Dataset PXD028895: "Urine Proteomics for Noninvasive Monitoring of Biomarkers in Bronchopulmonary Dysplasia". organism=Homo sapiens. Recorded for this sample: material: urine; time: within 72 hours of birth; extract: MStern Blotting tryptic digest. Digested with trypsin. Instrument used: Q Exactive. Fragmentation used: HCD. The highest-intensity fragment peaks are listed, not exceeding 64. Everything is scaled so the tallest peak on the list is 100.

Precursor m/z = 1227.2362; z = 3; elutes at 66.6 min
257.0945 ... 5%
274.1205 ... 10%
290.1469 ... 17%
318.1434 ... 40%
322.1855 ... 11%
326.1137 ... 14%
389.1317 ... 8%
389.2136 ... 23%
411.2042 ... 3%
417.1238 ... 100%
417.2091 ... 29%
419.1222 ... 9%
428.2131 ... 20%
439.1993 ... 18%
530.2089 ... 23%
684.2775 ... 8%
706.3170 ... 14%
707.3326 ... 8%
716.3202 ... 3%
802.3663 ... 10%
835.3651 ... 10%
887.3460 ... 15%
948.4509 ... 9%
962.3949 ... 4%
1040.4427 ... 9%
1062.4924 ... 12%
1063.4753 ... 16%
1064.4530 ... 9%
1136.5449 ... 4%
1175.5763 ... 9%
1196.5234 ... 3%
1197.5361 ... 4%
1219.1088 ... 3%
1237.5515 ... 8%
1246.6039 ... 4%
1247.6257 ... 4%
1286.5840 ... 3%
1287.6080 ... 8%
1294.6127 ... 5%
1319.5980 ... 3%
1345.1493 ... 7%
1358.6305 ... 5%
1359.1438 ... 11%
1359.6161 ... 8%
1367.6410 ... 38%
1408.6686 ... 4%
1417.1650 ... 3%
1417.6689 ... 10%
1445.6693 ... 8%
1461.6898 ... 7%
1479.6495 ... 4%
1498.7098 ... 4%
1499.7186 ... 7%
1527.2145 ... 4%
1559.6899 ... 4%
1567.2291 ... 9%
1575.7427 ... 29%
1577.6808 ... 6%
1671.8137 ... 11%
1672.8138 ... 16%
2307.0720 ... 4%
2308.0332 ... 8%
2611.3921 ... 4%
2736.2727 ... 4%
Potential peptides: no reliable match
Precursor neutral mass: 3678.687 Da